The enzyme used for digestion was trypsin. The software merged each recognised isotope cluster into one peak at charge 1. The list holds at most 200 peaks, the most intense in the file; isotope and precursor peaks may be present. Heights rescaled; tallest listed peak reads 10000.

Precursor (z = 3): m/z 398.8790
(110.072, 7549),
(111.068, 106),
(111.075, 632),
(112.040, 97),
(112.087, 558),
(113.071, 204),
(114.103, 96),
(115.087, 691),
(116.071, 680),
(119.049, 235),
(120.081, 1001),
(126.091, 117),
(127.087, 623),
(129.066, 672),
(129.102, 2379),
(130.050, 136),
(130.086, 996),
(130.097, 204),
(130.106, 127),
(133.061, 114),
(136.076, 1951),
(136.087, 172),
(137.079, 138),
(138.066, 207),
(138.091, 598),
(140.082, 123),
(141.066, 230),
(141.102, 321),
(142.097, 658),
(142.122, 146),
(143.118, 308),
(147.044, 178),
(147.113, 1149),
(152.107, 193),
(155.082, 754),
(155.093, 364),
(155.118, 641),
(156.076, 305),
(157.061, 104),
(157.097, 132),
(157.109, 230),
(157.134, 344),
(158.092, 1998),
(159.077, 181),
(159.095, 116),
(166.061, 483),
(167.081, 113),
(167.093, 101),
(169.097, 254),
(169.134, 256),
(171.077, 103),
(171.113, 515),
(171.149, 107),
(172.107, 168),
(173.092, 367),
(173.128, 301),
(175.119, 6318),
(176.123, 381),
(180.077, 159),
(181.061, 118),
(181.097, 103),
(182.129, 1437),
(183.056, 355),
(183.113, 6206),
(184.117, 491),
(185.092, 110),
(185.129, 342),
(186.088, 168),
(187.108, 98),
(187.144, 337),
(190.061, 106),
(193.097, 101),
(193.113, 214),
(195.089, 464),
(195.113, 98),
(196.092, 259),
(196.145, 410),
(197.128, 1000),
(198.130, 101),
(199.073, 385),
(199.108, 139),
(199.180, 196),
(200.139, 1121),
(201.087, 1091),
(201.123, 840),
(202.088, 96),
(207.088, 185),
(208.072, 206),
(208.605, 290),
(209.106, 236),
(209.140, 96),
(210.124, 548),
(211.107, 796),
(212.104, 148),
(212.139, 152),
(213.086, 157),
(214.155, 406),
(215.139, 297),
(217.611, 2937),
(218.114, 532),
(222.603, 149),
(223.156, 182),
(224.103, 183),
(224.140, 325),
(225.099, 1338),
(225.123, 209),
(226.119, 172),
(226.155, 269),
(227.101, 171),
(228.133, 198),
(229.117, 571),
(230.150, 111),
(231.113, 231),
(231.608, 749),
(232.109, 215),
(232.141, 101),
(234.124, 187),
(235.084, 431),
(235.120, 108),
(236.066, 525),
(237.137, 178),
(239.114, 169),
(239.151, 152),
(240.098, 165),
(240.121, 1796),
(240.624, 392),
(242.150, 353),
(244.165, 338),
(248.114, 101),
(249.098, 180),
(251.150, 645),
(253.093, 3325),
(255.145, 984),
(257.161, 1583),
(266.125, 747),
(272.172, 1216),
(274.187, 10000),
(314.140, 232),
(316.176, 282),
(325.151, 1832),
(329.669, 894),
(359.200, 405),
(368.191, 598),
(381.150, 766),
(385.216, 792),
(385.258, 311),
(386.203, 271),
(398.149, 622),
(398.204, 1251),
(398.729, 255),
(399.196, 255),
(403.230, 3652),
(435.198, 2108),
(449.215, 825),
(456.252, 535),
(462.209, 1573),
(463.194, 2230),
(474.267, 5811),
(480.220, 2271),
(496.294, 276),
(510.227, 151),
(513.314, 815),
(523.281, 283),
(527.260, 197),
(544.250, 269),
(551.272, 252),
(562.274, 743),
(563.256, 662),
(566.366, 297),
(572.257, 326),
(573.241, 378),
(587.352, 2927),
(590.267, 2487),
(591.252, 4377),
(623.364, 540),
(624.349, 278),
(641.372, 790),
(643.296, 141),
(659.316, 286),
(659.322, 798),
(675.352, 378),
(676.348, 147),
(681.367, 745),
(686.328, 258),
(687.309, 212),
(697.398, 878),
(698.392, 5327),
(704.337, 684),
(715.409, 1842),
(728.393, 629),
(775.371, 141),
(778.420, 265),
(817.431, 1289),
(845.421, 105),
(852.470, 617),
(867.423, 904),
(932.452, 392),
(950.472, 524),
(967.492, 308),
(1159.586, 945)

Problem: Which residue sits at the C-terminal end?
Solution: Arginine (R).

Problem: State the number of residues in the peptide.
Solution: Residues: 10.

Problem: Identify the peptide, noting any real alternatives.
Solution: QVDHQLAEVR (confident, 99%)

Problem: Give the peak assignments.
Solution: 110.07: immonium H, 111.08: immonium H M+1, 112.09: immonium R-NH3, 157.11: y1-H2O, 157.13: int LA-CO, 158.09: y1-NH3, 159.10: y1-NH3 M+1, 173.09: int AE-CO, 175.12: y1, 176.12: y1 M+1, 185.13: int LA, 193.11: y3-H2O²⁺, 200.14: a2, 201.09: int AE, 201.12: int EV-CO, 202.09: int AE M+1, 210.12: b2-H2O, 211.11: b2-NH3, 214.16: int QL-CO, 225.10: int DH-CO, 228.13: b2, 229.12: int EV, 231.61: b4-H2O²⁺, 232.11: b4-H2O²⁺ M+1, 242.15: int QL, 253.09: int DH, 257.16: y2-NH3, 266.13: int HQ, 274.19: y2, 325.15: b3-H2O, 381.15: int DHQ, 385.22: y3-H2O, 386.20: y3-NH3, 403.23: y3, 462.21: b4-H2O, 463.19: b4-NH3, 474.27: y4, 480.22: b4, 587.35: y5, 590.27: b5-H2O, 591.25: b5-NH3, 697.40: y6-H2O, 704.34: b6-NH3, 715.41: y6, 775.37: b7-NH3, 852.47: y7, 950.47: y8-NH3, 967.49: y8

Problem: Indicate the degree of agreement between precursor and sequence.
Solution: From the calculated m/z, 398.8790, an error of -0.1 ppm follows.

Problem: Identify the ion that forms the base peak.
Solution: The ion y2 gives the peak at m/z 274.187; it corresponds to the last 2 residues (VR), charge 1+.